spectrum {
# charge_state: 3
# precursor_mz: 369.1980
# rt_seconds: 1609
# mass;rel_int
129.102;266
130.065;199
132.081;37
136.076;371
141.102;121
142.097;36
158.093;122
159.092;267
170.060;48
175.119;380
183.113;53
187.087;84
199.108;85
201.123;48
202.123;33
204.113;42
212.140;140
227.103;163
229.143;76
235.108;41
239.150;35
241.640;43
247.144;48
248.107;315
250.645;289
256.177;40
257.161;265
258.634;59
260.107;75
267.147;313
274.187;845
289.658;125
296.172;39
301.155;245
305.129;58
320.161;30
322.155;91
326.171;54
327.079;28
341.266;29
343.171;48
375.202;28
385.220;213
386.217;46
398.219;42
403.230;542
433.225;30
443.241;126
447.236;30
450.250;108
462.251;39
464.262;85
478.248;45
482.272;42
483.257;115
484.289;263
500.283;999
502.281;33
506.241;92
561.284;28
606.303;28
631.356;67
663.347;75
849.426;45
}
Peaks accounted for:
immonium Y 136.076
y1-NH3 158.093
immonium W 159.092
y1 175.119
int. PE-CO 199.108
int. PE 227.103
b2-H2O 239.150
y4-H2O²⁺ 241.640
y4²⁺ 250.645
y2-H2O 256.177
b2 257.161
y2 274.187
int. PEV 326.171
y3-H2O 385.220
y3 403.230
b3 443.241
int. KWY 478.248
y4-H2O 482.272
y4-NH3 483.257
y4 500.283
b4 606.303
y5 663.347
y6 849.426
Sequence: (cam)-AKWYPEVR
Match probability: 75%
Other candidates: -
Neutral mass: 1104.572 Da

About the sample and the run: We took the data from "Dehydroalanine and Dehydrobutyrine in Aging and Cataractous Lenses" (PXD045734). The sample was obtained from Homo sapiens. Recorded for this sample: material: lens fiber cells; extract: urea-insoluble fraction. Digestion of the proteins employed trypsin. Instrument used: Q Exactive. Fragmentation used: HCD.